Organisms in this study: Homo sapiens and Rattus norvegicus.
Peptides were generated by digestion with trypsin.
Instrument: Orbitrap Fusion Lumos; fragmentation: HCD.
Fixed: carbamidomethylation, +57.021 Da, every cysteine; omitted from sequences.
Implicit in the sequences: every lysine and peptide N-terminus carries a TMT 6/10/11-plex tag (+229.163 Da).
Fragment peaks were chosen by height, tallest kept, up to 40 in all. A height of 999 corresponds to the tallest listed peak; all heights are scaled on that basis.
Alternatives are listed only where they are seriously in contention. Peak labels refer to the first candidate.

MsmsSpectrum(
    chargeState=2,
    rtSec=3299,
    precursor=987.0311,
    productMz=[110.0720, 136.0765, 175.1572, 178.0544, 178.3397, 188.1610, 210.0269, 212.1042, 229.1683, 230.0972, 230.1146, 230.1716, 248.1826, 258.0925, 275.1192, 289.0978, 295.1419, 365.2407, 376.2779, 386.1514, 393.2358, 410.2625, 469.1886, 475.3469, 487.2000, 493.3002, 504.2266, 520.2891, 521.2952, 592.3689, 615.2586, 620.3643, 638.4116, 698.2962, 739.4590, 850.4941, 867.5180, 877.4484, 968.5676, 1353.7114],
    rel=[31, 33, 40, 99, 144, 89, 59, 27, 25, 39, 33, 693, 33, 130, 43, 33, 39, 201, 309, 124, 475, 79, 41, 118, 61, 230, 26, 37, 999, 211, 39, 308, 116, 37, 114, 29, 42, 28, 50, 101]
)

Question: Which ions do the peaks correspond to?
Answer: 376.2779 [y1+ +K] | 475.3469 [y2+ +V] | 638.4116 [y3+ +Y] | 739.4590 [y4+ +T] | 867.5180 [y5+ +Q] | 968.5676 [y6+ +T] | 1353.7114 [y9+ +PCQ] | 393.2358 [b1+ +Y] | 521.2952 [b2+ +Q] | 620.3643 [b3+ +V] | 877.4484 [b5+ +PC] | 850.4941 [y5-NH3+] | 365.2407 [a1+] | 493.3002 [a2+] | 592.3689 [a3+] | 212.1042 [internal QT-H2O] | 230.0972 [internal PC-CO] | 230.1146 [internal QT] | 258.0925 [internal PC] | 289.0978 [internal CQ] | 386.1514 [internal PCQ] | 487.2000 [internal PCQT] | 615.2586 [internal PCQTQ] | 136.0765 [immonium Y] | 230.1716 [cleaved tag]

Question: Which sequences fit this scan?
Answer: YQVPCQTQTYVK, almost certain